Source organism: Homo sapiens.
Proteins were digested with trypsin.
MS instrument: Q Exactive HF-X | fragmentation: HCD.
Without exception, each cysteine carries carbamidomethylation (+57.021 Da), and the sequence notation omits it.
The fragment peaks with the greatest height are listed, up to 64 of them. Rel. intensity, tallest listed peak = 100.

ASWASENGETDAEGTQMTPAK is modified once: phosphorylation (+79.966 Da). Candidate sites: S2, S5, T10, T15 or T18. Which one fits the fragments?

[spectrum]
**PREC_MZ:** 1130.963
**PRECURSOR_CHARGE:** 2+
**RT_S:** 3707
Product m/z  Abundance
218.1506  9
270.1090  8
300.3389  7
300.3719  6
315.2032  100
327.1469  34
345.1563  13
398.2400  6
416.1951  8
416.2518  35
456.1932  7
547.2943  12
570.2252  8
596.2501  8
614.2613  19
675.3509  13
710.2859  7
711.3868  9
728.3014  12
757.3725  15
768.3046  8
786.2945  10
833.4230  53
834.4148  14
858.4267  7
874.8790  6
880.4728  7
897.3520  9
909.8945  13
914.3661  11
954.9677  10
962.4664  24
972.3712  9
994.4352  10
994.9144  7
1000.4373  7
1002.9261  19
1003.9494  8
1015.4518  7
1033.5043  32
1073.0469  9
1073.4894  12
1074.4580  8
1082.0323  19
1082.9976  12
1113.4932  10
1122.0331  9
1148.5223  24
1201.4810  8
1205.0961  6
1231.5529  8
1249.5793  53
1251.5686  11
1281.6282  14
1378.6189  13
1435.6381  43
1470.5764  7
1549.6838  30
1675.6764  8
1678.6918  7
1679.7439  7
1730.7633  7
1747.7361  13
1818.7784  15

Assigned site S5: ASWAS(+79.97)ENGETDAEGTQMTPAK. Placement on S5 fits b3 at 345.1563 and b4 at 416.1951; placement on S2 does not. Evidence: y12 at 1249.5793, y14 at 1435.6381 and y15 at 1549.6838. Fits S5. Does not fit T10. It is S5, and not T15, that fits y8 at 833.4230, y12 at 1249.5793 and y14 at 1435.6381.

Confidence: 99%
Labelled peaks: y2 (218.15), y3 (315.20), y4 (416.25), y5 (547.29), y6 (675.35), y8 (833.42), y9 (962.47), y10 (1033.50), y11 (1148.52), y12 (1249.58), y13 (1378.62), y14 (1435.64), y15 (1549.68), b3 (345.16), b4 (416.20), y4-H2O (398.24), y12-H2O (1231.55), y17-H3PO4 (1747.74), y18-H3PO4 (1818.78), y18-H3PO4^2 (909.89), y19-H3PO4^2 (1002.93), b3-H2O (327.15), b6-H3PO4 (614.26), b7-H3PO4 (728.30), b9-H3PO4 (914.37), b12-H3PO4 (1201.48)